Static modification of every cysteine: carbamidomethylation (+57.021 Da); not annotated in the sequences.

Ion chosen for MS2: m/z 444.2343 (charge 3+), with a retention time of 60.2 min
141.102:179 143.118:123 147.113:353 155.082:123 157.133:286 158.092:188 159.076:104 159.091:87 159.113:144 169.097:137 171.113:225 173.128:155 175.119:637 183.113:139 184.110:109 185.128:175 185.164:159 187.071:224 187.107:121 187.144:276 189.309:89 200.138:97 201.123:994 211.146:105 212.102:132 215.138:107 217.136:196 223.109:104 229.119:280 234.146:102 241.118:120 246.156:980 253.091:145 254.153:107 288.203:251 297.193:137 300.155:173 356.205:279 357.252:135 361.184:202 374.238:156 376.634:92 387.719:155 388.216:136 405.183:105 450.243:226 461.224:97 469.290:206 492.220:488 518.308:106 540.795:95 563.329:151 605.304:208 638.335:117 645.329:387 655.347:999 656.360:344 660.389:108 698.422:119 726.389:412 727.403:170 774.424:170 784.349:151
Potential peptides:
1. RQALADALMN[Deamidated]AR [0.99]
Modifications: deamidation on N10; Calculated monoisotopic mass: 1329.6823 Da; Precursor error: -0.9 ppm; Intensity explained: 35%; Cleavages seen: 8 of 11; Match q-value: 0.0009; From protein: Phenylalanine--tRNA ligase alpha subunit (pheS, Q1LP76); Protein's organism: Cupriavidus metallidurans; Measured neutral mass: 1329.681 Da; Order not shown by the fragments: R1-A3, A5-D6
Fragment ions:
158.092 y1-NH3
175.119 y1
246.156 y2
300.155 int(LAD)
356.205 b3
361.184 y3
469.290 b4
492.220 y4
605.304 y5
638.335 b6-NH3
655.347 b6
726.389 b7

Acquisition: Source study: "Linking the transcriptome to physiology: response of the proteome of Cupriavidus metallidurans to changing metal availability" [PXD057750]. Sample species: Cupriavidus metallidurans CH34. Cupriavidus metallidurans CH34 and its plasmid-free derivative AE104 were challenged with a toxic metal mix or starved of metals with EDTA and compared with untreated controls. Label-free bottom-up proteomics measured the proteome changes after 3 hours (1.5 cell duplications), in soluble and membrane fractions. Experimental condition: medium: Tris-buffered mineral salt medium with sodium gluconate. Proteins were cut into peptides with trypsin. Instrument and fragmentation method: Orbitrap Exploris 480, HCD.